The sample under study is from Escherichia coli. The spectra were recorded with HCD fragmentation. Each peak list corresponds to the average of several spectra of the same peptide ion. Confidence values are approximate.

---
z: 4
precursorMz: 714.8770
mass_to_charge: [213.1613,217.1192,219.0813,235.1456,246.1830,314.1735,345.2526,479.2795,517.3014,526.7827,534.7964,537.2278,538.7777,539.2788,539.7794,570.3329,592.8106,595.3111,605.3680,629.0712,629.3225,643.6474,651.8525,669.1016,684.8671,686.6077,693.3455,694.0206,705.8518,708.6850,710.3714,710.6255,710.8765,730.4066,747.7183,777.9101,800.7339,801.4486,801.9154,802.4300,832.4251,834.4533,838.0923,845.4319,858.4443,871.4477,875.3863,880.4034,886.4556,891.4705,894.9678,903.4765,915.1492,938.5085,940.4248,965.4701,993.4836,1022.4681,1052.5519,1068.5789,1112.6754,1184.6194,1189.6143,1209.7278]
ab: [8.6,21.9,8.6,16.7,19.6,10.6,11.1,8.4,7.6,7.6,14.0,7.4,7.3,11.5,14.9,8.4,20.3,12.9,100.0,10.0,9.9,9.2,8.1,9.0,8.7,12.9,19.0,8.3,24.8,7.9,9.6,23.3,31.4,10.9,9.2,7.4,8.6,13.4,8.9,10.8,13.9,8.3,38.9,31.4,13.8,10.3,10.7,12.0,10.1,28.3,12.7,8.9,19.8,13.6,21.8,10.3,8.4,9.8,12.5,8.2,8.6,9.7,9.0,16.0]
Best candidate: IAVKREEGGQVSNWLHNHANVGDVVK
P(correct): 99%
Other candidates: n/a
Cleavages seen: 17 of 25
Peak identities: 246.1830 [y2], 345.2526 [y3], 517.3014 [y5], 730.4066 [y7], 801.4486 [y8], 938.5085 [y9], 1052.5519 [y10], 526.7827 [y10++], 1189.6143 [y11], 595.3111 [y11++], 651.8525 [y12++], 801.9154 [y14++], 845.4319 [y15++], 894.9678 [y16++], 858.4443 [y23+++], 891.4705 [y24+++], 915.1492 [y25+++], 686.6077 [y25++++], 1068.5789 [b10], 534.7964 [b10++], 684.8671 [b13++], 777.9101 [b14++], 834.4533 [b15++], 747.7183 [b20+++], 838.0923 [b23+++], 886.4556 [y16-NH3++], 710.3714 [prec-H2O++++], 710.6255 [prec-NH3++++], 314.1735 [int. DVV], 710.8765 [prec-NH3++++ M+1], 802.4300 [y14++ M+1]